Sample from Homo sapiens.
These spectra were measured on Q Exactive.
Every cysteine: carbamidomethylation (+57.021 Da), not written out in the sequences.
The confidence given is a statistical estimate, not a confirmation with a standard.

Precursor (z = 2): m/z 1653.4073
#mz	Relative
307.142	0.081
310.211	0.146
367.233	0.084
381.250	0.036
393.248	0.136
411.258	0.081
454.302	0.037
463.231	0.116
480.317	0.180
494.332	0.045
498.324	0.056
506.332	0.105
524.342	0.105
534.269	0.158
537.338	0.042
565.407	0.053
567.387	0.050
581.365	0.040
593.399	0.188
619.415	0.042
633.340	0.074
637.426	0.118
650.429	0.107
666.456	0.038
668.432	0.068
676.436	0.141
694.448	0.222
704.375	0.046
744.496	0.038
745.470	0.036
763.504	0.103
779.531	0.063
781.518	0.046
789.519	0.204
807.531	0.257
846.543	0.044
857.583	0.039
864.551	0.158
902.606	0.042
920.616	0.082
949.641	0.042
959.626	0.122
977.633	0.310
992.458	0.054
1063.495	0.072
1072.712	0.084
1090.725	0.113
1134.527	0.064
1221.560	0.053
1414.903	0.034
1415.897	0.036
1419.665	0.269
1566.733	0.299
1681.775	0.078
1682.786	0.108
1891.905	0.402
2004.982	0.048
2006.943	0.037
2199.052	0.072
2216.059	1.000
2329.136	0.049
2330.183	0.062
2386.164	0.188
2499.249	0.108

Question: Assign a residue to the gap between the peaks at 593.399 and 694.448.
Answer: The residue mass of threonine (T) is 101.048, which matches the gap of 101.049.

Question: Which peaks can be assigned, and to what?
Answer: y2 = 307.142, int. PLV = 310.211, b4 = 381.250, int. PLVT = 411.258, y4 = 463.231, b5 = 494.332, int. PLVTI = 524.342, y5 = 534.269, a6 = 565.407, b6 = 593.399, y6 = 633.340, int. PLVTIL = 637.426, a7 = 666.456, b7-H2O = 676.436, b7 = 694.448, y7 = 704.375, a8 = 779.531, b8-H2O = 789.519, b8 = 807.531, b9-H2O = 902.606, b9 = 920.616, a10 = 949.641, b10-H2O = 959.626, b10 = 977.633, y9 = 992.458, y10 = 1063.495, b11-H2O = 1072.712, b11 = 1090.725, y11 = 1134.527, y12 = 1221.560, b14 = 1414.903, b14 13C = 1415.897, y14 = 1419.665, y15 = 1566.733, y16 = 1681.775, y16 13C = 1682.786, y18 = 1891.905, y19 = 2004.982, y21-NH3 = 2199.052, y21 = 2216.059, y22 = 2329.136, y23 = 2386.164, y24 = 2499.249

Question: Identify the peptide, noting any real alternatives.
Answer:
1) GLLPLVTILGLPNLPIDFPTSAACQAVAGVCK (prob. 0.99)